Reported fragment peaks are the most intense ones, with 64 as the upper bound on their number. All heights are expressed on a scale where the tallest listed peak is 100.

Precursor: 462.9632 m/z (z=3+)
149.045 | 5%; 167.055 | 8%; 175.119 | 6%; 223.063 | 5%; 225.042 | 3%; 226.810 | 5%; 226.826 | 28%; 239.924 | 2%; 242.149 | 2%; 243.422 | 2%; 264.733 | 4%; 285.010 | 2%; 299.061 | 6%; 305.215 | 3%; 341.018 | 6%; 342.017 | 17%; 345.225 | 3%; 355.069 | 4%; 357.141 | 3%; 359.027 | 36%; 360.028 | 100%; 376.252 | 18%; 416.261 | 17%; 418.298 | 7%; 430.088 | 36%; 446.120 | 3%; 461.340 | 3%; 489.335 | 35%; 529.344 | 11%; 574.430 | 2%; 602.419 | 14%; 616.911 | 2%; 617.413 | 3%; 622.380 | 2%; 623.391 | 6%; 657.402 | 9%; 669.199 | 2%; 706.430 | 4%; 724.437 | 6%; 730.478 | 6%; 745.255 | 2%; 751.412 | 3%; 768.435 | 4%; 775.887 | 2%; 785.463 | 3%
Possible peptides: {"[TMTpro]-AILQQIAAVR": "99%"}
PTMs: a TMTpro tag on the N-terminus
Precursor error: -0.1 ppm
Intensity explained: 30%
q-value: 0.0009
Neutral mass: 1385.868 Da
Interpreted peaks:
- y1+, 175.119
- y3+, 345.225
- y4+, 416.261
- y5+, 529.344
- y6+, 657.402
- y7+, 785.463
- b1+, 376.252
- b2+, 489.335
- b3+, 602.419
- b4+, 730.478
- y7-NH3+, 768.435
- a2+, 461.340
- a3+, 574.430
- internal AAV, 242.149
- whole tag, 305.215

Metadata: The peptides come from proteins digested with trypsin. Note that the instrument was Orbitrap Fusion Lumos.